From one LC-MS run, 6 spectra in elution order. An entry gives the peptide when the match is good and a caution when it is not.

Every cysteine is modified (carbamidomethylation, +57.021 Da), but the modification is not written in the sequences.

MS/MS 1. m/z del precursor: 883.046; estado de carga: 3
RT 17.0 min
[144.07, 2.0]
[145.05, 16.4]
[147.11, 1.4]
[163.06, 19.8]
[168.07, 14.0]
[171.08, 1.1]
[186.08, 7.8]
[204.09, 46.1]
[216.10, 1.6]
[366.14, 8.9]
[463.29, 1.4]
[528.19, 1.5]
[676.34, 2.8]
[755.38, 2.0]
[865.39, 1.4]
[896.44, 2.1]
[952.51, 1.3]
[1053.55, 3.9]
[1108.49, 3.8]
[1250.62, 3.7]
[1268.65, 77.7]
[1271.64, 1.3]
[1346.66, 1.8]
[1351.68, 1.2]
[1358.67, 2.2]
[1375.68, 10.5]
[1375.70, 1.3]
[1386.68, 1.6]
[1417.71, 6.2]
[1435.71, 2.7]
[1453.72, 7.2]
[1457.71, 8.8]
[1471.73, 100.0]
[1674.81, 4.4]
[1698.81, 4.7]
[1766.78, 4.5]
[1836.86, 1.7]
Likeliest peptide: N[Glycan:HexNAc2Hex6]TTFNVESTKK (0.90)
Modified residues: an N-glycan of composition HexNAc2Hex6 on N1; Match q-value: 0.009; Precursor neutral mass: 2646.116 Da
Fragment annotation:
[144.07, 2.0] [HexNAc fragment]
[145.05, 16.4] [none]
[147.11, 1.4] [y1]
[163.06, 19.8] [none]
[168.07, 14.0] [HexNAc-2H2O]
[171.08, 1.1] [none]
[186.08, 7.8] [HexNAc-H2O]
[204.09, 46.1] [HexNAc]
[216.10, 1.6] [b2]
[366.14, 8.9] [HexHexNAc]
[463.29, 1.4] [y4]
[528.19, 1.5] [Hex2HexNAc]
[676.34, 2.8] [none]
[755.38, 2.0] [none]
[865.39, 1.4] [none]
[896.44, 2.1] [none]
[952.51, 1.3] [y8]
[1053.55, 3.9] [y9]
[1108.49, 3.8] [none]
[1250.62, 3.7] [none]
[1268.65, 77.7] [Y0]
[1271.64, 1.3] [none]
[1346.66, 1.8] [none]
[1351.68, 1.2] [none]
[1358.67, 2.2] [none]
[1375.68, 10.5] [none]
[1375.70, 1.3] [none]
[1386.68, 1.6] [none]
[1417.71, 6.2] [none]
[1435.71, 2.7] [none]
[1453.72, 7.2] [none]
[1457.71, 8.8] [none]
[1471.73, 100.0] [Y1]
[1674.81, 4.4] [Y2]
[1698.81, 4.7] [none]
[1766.78, 4.5] [none]
[1836.86, 1.7] [Y3]

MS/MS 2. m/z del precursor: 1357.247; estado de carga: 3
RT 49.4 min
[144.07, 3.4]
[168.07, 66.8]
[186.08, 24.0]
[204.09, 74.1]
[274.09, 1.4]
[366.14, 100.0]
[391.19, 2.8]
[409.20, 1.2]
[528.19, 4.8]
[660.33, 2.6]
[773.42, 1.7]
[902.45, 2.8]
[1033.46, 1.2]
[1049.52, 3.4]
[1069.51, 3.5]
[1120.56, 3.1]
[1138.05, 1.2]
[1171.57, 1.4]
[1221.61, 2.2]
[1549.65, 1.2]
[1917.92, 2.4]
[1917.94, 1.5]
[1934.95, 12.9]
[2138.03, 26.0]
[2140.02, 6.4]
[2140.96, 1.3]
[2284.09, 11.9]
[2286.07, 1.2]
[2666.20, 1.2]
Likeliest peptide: TLAGEN[Glycan:HexNAc5Hex6Fuc1]QTAFEIEELNR as its M+1 isotope (0.90)
Modified residues: an N-glycan of composition HexNAc5Hex6Fuc1 on N6; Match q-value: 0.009; Precursor neutral mass: 4068.719 Da (M+1 peak)
Fragment annotation:
[144.07, 3.4] [HexNAc fragment]
[168.07, 66.8] [HexNAc-2H2O]
[186.08, 24.0] [HexNAc-H2O]
[204.09, 74.1] [HexNAc]
[274.09, 1.4] [none]
[366.14, 100.0] [HexHexNAc]
[391.19, 2.8] [none]
[409.20, 1.2] [none]
[528.19, 4.8] [Hex2HexNAc]
[660.33, 2.6] [y5]
[773.42, 1.7] [y6]
[902.45, 2.8] [none]
[1033.46, 1.2] [none]
[1049.52, 3.4] [y8]
[1069.51, 3.5] [Y1^2]
[1120.56, 3.1] [y9]
[1138.05, 1.2] [none]
[1171.57, 1.4] [none]
[1221.61, 2.2] [y10]
[1549.65, 1.2] [none]
[1917.92, 2.4] [none]
[1917.94, 1.5] [none]
[1934.95, 12.9] [Y0]
[2138.03, 26.0] [Y1]
[2140.02, 6.4] [none]
[2140.96, 1.3] [none]
[2284.09, 11.9] [Y1+Fuc]
[2286.07, 1.2] [none]
[2666.20, 1.2] [none]

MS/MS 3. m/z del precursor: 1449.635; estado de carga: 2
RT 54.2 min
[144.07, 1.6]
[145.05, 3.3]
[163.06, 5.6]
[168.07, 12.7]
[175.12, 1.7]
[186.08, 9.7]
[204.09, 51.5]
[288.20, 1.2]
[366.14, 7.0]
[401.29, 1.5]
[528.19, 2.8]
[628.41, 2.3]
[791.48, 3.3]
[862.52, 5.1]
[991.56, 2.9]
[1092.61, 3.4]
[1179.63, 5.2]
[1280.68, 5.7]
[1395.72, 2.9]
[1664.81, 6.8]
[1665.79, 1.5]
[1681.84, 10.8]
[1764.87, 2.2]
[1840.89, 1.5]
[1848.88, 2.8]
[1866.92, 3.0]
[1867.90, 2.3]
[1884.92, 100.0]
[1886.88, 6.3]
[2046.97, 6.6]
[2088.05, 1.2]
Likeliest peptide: TAN[Glycan:HexNAc2Hex5]DTSTEAYNLLLR (0.90)
Modified residues: an N-glycan of composition HexNAc2Hex5 on N3; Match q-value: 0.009; Precursor neutral mass: 2897.255 Da
Fragment annotation:
[144.07, 1.6] [HexNAc fragment]
[145.05, 3.3] [none]
[163.06, 5.6] [none]
[168.07, 12.7] [HexNAc-2H2O]
[175.12, 1.7] [y1]
[186.08, 9.7] [HexNAc-H2O]
[204.09, 51.5] [HexNAc]
[288.20, 1.2] [y2]
[366.14, 7.0] [HexHexNAc]
[401.29, 1.5] [y3]
[528.19, 2.8] [Hex2HexNAc]
[628.41, 2.3] [y5]
[791.48, 3.3] [y6]
[862.52, 5.1] [y7]
[991.56, 2.9] [y8]
[1092.61, 3.4] [y9]
[1179.63, 5.2] [y10]
[1280.68, 5.7] [y11]
[1395.72, 2.9] [y12]
[1664.81, 6.8] [none]
[1665.79, 1.5] [none]
[1681.84, 10.8] [Y0]
[1764.87, 2.2] [none]
[1840.89, 1.5] [none]
[1848.88, 2.8] [none]
[1866.92, 3.0] [none]
[1867.90, 2.3] [none]
[1884.92, 100.0] [Y1]
[1886.88, 6.3] [none]
[2046.97, 6.6] [none]
[2088.05, 1.2] [none]

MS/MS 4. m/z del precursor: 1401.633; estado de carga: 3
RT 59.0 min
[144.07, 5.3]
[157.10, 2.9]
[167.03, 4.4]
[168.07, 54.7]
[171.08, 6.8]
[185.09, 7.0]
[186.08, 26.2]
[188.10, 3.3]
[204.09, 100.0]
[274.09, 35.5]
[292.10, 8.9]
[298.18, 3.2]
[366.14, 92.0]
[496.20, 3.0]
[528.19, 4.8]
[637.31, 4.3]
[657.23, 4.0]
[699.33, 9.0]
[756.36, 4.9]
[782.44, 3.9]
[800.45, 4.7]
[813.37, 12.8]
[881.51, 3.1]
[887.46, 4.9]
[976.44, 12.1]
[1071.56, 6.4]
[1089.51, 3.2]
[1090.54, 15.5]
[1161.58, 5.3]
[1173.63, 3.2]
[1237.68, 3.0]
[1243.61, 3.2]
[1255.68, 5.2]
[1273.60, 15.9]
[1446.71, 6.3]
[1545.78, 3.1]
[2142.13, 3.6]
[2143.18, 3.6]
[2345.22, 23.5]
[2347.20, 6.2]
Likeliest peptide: no peptide assigned
Precursor neutral mass: 4201.877 Da

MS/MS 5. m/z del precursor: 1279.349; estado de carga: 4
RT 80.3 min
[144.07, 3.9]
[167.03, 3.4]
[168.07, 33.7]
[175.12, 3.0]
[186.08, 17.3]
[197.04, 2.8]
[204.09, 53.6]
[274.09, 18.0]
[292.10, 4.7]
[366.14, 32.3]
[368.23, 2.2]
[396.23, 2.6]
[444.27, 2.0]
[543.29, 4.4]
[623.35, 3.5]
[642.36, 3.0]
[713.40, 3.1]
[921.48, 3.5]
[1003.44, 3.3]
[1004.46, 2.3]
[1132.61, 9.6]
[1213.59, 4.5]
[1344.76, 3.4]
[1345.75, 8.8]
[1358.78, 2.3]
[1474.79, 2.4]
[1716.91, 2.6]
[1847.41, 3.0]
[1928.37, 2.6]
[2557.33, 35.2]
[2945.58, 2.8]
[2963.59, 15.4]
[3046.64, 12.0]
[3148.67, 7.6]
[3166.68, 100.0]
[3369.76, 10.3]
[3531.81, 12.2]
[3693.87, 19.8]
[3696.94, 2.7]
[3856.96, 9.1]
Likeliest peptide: none found
Precursor neutral mass: 5113.367 Da

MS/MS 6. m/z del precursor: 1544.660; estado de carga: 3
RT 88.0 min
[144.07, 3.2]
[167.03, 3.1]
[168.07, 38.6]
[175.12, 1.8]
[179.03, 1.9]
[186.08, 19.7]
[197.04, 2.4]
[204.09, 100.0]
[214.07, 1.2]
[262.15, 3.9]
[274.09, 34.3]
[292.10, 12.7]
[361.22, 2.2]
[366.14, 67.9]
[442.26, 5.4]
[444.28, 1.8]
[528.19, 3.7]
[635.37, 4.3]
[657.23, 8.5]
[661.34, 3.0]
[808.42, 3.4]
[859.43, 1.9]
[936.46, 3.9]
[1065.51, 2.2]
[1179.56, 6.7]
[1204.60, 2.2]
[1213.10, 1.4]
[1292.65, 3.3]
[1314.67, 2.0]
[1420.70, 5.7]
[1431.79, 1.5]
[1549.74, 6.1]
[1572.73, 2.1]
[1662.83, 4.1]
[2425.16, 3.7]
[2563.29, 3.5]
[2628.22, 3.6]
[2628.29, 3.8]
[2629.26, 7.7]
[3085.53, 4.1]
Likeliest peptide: M[Oxidation]LN[Glycan:HexNAc4Hex5NeuAc2]TSSLLEQLNEQFNWVSR as its M+2 isotope (0.90)
Modified residues: oxidation on M1 and an N-glycan of composition HexNAc4Hex5NeuAc2 on N3; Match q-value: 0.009; Precursor neutral mass: 4630.958 Da (M+2 peak)
Fragment annotation:
[144.07, 3.2] [HexNAc fragment]
[167.03, 3.1] [none]
[168.07, 38.6] [HexNAc-2H2O]
[175.12, 1.8] [y1]
[179.03, 1.9] [none]
[186.08, 19.7] [HexNAc-H2O]
[197.04, 2.4] [none]
[204.09, 100.0] [HexNAc]
[214.07, 1.2] [none]
[262.15, 3.9] [y2]
[274.09, 34.3] [NeuAc-H2O]
[292.10, 12.7] [NeuAc]
[361.22, 2.2] [y3]
[366.14, 67.9] [HexHexNAc]
[442.26, 5.4] [none]
[444.28, 1.8] [none]
[528.19, 3.7] [Hex2HexNAc]
[635.37, 4.3] [none]
[657.23, 8.5] [HexHexNAcNeuAc]
[661.34, 3.0] [y5]
[808.42, 3.4] [y6]
[859.43, 1.9] [b8-NH3]
[936.46, 3.9] [y7]
[1065.51, 2.2] [y8]
[1179.56, 6.7] [y9]
[1204.60, 2.2] [none]
[1213.10, 1.4] [Y0^2]
[1292.65, 3.3] [y10]
[1314.67, 2.0] [none]
[1420.70, 5.7] [y11]
[1431.79, 1.5] [none]
[1549.74, 6.1] [y12]
[1572.73, 2.1] [none]
[1662.83, 4.1] [y13]
[2425.16, 3.7] [Y0]
[2563.29, 3.5] [none]
[2628.22, 3.6] [none]
[2628.29, 3.8] [Y1]
[2629.26, 7.7] [none]
[3085.53, 4.1] [none]

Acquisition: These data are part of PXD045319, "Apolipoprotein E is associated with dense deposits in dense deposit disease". Taxon: Homo sapiens. Conditions of this sample: material: laser-microdissected glomeruli (FFPE kidney biopsy); clinical group: C3 glomerulonephritis. The protease used was trypsin.